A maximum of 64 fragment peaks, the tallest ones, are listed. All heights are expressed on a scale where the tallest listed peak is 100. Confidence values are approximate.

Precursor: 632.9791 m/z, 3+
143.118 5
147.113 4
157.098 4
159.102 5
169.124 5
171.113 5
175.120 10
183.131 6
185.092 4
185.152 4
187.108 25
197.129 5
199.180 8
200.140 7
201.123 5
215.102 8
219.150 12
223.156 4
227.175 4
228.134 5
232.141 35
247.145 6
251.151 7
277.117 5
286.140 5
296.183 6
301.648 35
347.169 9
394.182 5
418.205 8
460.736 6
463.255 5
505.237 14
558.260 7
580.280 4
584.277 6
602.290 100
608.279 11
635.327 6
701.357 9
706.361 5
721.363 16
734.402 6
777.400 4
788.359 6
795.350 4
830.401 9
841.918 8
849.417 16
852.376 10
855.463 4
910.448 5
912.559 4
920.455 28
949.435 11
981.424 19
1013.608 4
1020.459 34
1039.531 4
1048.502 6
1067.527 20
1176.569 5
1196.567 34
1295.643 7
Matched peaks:
y1: 175.120
y2: 232.141
y3: 347.169
y4: 418.205
y5: 505.237
y6: 602.290
y6(2+): 301.648
y7: 701.357
y8: 830.401
y10: 1048.502
y11: 1176.569
y16(2+): 841.918
b2: 215.102
b3: 286.140
b6: 608.279
b7: 721.363
b8: 849.417
b9: 920.455
b9(2+): 460.736
b10: 1067.527
b11: 1196.567
b12: 1295.643
y6-18: 584.277
y11-17(2+): 580.280
a2: 187.108
a10: 1039.531
int(VA-28): 143.118
int(PS-28): 157.098
int(VA): 171.113
int(PS): 185.092
int(VP): 197.129
int(HI-28): 223.156
int(HI): 251.151
int(FE): 277.117
int(ANAH): 394.182
Match: DVANAHIQAFEVPSAN[+0.9840]GR (confidence 0.99)
Chemical formula: C81H125N25O28
Theoretical neutral mass: 1895.9126 Da
Precursor error: +1.5 ppm
Matched intensity: 70%
Backbone bonds with an ion: 14 of 17
Protein: At5g19440 (At5g19440, Q29Q34)
Location: 233-250
Organism: Arabidopsis thaliana
Neutral mass: 1895.915 Da

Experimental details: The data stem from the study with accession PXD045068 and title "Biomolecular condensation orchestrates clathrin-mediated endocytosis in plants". Source species: Arabidopsis thaliana. Sample details: strain: PSB-D; material: cell suspension culture. The protease used was trypsin. MS instrument: Q Exactive.